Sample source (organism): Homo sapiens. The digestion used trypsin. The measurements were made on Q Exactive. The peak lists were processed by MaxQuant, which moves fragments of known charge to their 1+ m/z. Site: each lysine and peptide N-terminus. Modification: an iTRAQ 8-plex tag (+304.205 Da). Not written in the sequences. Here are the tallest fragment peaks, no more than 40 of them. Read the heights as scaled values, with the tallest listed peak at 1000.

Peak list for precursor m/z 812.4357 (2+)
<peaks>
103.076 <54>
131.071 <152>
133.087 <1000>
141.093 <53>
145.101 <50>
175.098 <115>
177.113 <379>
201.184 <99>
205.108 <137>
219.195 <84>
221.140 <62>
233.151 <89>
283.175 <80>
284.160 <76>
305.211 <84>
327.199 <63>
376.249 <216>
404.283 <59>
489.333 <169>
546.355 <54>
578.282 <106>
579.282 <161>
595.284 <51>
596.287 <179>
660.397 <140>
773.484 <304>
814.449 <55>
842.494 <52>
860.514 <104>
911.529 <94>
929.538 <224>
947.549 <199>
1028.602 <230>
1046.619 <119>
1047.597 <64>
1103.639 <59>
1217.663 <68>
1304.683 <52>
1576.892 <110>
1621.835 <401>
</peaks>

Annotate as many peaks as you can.
y2 +TI = 233.151; y7 = 578.282; b1 +A = 376.249; b2 +I = 489.333; b3 +G = 546.355; b5 +GG = 660.397; b6 +L = 773.484; b7 +S = 860.514; b8 +S = 947.549; b9 +V = 1046.619; b10 +G = 1103.639; b12 +GG = 1217.663; b7-H2O = 842.494; b8-H2O = 929.538; b9-H2O = 1028.602; tag ion = 305.211

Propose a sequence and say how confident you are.
AIGGGLSSVGGGSSTI
Match confidence: 0.90

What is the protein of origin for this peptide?
Keratin, type II cytoskeletal 6A (KRT6A, P02538), residues 534 to 549; number of other genes with the same peptide: 1.

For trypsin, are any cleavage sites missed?
It has none.

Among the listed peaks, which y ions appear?
y2 and y7.

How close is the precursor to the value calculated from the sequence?
The error is -13.2 ppm relative to the theoretical m/z of 812.4464.